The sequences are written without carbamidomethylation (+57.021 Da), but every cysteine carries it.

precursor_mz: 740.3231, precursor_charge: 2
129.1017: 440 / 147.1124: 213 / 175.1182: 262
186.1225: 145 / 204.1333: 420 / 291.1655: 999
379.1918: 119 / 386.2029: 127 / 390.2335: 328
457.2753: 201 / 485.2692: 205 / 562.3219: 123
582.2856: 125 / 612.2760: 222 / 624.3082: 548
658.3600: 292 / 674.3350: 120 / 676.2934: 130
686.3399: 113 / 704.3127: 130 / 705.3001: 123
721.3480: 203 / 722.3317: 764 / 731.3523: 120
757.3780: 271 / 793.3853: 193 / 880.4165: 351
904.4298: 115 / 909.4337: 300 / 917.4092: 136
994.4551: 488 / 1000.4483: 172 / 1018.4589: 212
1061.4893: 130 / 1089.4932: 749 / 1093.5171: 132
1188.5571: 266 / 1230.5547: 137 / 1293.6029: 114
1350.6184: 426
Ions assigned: [(175.1182, "y1"), (1230.5547, "y11-CH4SO")]
Match: ANPNDTEDTTVM[+15.9949]R, possible

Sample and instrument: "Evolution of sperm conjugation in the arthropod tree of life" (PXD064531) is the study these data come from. Digestion of the proteins employed trypsin. Spectrometer: Orbitrap Fusion Lumos.